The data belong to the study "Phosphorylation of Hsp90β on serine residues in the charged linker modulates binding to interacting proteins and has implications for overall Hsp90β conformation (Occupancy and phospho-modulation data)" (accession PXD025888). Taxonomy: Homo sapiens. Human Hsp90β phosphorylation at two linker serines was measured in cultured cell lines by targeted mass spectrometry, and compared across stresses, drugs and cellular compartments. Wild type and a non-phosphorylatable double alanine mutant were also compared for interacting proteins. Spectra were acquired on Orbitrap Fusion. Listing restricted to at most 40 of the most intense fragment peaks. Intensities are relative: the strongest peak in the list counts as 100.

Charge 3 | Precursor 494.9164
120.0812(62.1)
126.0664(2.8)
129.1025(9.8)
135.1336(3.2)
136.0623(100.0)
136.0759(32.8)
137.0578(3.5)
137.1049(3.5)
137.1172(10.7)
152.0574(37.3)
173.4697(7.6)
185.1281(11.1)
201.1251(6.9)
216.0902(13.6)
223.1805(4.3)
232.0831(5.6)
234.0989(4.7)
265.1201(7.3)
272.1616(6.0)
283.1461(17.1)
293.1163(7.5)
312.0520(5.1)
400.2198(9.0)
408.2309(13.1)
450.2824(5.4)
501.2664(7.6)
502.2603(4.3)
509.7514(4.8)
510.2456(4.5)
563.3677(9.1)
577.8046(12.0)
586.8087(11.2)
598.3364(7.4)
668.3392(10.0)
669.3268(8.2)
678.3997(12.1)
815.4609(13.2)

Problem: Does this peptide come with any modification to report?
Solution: Yes, record a heavy SILAC label on R10 and a heavy SILAC label on K11.

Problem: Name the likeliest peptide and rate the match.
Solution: FYEEVHDLER(+10)K(+8) (0.99)

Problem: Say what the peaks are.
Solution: 120.08 [imm(F)], 136.08 [imm(Y)], 137.12 [y1-H2O], 265.12 [int. YE-CO], 283.15 [a2], 293.12 [int. YE], 408.23 [y6^2], 450.28 [y3], 563.37 [y4], 577.80 [y9-H2O^2], 586.81 [y9^2], 668.34 [y10^2], 678.40 [y5], 815.46 [y6]

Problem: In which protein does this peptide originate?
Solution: Nucleosome assembly protein 1-like 4 (NAP1L4, Q99733), residues 84 to 94 (not unique: other genes encoding it, 1).

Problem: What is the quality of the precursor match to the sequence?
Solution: Computed m/z 494.9163, giving +0.3 ppm error.

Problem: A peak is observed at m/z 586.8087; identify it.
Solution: Ion y9^2 is the peak at m/z 586.8087: the last 9 residues (EEVHDLERK), charge 2+.